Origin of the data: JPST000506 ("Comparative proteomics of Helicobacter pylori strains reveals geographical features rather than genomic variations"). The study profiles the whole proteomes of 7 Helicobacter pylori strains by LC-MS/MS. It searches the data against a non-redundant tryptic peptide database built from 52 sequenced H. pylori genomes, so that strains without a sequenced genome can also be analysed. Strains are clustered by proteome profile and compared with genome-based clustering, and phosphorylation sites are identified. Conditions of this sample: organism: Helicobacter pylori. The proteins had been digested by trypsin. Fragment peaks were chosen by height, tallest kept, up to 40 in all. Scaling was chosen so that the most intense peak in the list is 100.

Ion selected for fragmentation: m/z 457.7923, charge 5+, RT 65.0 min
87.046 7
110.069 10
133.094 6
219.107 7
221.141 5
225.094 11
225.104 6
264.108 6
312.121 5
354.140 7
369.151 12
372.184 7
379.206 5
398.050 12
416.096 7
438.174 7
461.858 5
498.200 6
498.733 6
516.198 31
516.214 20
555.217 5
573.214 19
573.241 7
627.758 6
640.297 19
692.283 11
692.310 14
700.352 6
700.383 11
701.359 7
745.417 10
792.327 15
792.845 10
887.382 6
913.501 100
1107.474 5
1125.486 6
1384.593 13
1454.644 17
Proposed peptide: [+57.0215]-TEHTHSHHTEEAESVGSHSE
Confidence: long shot
Alternative assignments: TEHTHSH[+57.0215]HTEEAESVGSHSE (long shot); TEH[+57.0215]THSHHTEEAESVGSHSE (long shot); TEHTH[+57.0215]SHHTEEAESVGSHSE (long shot)
Precursor neutral mass: 2283.925 Da
Interpreted peaks (best match): y5 = 516.198 | y10++ = 516.214 | b13++ = 792.327 | internal GSHS = 369.151 | b11++ = 692.283 | imm(H) = 110.069 | y3-H2O = 354.140 | y5-H2O = 498.200 | b7 = 887.382 | b9 = 1125.486 | b10++ = 627.758 | b9-H2O = 1107.474 | b11+++ = 461.858